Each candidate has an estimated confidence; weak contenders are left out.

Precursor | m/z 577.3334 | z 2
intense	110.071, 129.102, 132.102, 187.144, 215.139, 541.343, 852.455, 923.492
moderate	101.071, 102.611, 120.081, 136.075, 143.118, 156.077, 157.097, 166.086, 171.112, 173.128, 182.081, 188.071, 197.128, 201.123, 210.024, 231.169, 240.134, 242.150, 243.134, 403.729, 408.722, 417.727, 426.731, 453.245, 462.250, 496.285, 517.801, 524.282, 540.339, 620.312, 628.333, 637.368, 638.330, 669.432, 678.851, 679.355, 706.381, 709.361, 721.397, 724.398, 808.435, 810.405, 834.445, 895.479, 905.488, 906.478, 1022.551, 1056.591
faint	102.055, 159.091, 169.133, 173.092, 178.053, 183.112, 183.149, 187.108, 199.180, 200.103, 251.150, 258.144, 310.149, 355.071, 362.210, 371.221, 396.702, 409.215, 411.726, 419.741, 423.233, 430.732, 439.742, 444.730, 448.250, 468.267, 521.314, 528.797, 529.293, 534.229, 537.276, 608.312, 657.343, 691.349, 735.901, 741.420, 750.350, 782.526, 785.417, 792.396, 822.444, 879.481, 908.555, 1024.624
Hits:
1. TLTAHLSQAVL [0.98]
Molecular formula: C51H88N14O16
Share of listed intensity explained: 52%
Backbone bonds with an ion: 8 of 10
Protein's organism: Homo sapiens
Measured neutral mass: 1152.652 Da
Explained peaks:
132.102 y1 +L
231.169 y2 +V
419.741 y8 2+
215.139 b2 +TL
524.282 b5 +TAH
637.368 b6 +L
724.398 b7 +S
852.455 b8 +Q
426.731 b8 2+
923.492 b9 +A
462.250 b9 2+
517.801 y10-H2O 2+
197.128 b2-H2O
706.381 b7-H2O
834.445 b8-H2O
417.727 b8-H2O 2+
905.488 b9-H2O
453.245 b9-H2O 2+
187.144 a2
496.285 a5
143.118 internal-AV-CO
171.112 internal-AV
173.092 internal-TA
173.128 internal-LS-CO
183.112 internal-LS-H2O
200.103 internal-QA
201.123 internal-LS
251.150 internal-HL
310.149 internal-TAH
423.233 internal-LTAH
101.071 Q immonium
110.071 H immonium

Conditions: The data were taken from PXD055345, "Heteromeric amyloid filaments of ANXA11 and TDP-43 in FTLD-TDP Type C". Sample from Homo sapiens. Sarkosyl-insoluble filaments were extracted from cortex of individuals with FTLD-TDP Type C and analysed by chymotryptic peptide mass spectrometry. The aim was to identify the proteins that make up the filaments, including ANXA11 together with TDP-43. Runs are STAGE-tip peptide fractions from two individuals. Conditions of this sample: material: prefrontal cortex, sarkosyl-insoluble filament extract; clinical group: FTLD-TDP type C; extract: sarkosyl-insoluble, chymotrypsin digest; fraction: 4. The digest was prepared with chymotrypsin. Spectra were recorded on Q Exactive Plus using HCD fragmentation.